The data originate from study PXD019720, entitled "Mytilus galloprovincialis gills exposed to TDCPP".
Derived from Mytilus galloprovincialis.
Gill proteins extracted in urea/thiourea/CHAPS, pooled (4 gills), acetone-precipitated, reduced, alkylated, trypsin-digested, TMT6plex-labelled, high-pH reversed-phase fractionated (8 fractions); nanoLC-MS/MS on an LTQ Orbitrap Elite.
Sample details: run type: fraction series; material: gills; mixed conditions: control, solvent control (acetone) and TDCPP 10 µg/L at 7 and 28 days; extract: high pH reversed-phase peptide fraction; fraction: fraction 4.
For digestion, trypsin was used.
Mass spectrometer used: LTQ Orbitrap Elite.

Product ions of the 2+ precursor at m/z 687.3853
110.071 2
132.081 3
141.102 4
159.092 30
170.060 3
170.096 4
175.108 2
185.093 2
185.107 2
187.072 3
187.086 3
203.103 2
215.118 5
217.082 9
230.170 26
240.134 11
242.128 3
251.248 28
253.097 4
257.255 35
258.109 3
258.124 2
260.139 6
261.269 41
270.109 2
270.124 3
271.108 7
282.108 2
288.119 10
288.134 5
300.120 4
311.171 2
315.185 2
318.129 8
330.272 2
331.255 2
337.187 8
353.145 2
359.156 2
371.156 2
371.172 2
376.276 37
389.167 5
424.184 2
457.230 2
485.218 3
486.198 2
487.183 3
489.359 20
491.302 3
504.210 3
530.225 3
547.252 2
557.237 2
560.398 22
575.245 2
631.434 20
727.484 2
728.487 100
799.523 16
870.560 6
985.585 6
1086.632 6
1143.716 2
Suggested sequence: WTTDAAPAAIK[TMT6plex] (0.99)
Bonds covered: 9 of 10
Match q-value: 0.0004
Species: Mytilus galloprovincialis
Observed mass: 1372.756 Da
Stretches of unproven order: W1-T2
Fragment ions: immonium W (159.092); TT-CO internal (175.108); TT-H2O internal (185.093); DA internal (187.072); TT internal (203.103); TD internal (217.082); cleaved tag (230.170); AAP internal (240.134); DAA internal (258.109); a2 (260.139); TDA-H2O internal (270.109); b2-H2O (270.124); TDA internal (288.119); b2 (288.134); TTD-H2O internal (300.120); AAPA internal (311.171); TTD internal (318.129); TDAA internal (359.156); b3-H2O (371.172); y1 (376.276); TTDA internal (389.167); b4-H2O (486.198); y2 (489.359); b4 (504.210); a5 (547.252); b5-H2O (557.237); y3 (560.398); b5 (575.245); y4 (631.434); y5 (728.487); y6 (799.523); y7 (870.560); y8 (985.585); y9 (1086.632)